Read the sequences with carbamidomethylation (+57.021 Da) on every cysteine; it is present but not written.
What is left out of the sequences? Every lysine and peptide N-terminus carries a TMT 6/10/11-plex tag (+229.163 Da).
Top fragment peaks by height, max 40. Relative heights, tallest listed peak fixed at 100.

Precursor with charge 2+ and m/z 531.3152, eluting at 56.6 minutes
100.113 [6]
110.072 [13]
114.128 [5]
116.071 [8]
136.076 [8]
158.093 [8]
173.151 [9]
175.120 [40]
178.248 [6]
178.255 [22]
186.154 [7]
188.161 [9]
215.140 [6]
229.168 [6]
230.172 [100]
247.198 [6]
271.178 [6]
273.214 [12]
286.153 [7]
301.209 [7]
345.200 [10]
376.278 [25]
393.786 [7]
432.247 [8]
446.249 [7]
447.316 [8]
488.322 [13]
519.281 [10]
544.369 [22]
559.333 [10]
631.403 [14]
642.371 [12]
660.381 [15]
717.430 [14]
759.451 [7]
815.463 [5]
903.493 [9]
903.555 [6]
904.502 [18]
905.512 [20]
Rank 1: DTITVQR
Reliability: near certain
Calculated mass: 1060.6080 Da; Precursor error: +7.4 ppm; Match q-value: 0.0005; Protein: Electron transfer flavoprotein small subunit (Dhaf_2776, B8FX81); Residues: 156-162; Protein's organism: Desulfitobacterium hafniense; Measured neutral mass: 1060.616 Da
Fragment matches: 158.09 (y1-NH3+), 175.12 (y1+), 230.17 (tag ion), 286.15 (y2-NH3+), 345.20 (b1+), 446.25 (b2+), 559.33 (b3+), 642.37 (b4-H2O+), 660.38 (b4+), 717.43 (y6+), 759.45 (b5+)

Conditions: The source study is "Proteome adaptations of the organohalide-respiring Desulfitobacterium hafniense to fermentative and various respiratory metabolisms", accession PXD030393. Source organism: Desulfitobacterium hafniense DCB-2. Experimental condition: strain: DCB-2; material: cells; extract: OFF-Gel peptide fraction; fraction: 12. Digest: trypsin. MS instrument: Orbitrap Fusion Lumos | fragmentation: HCD.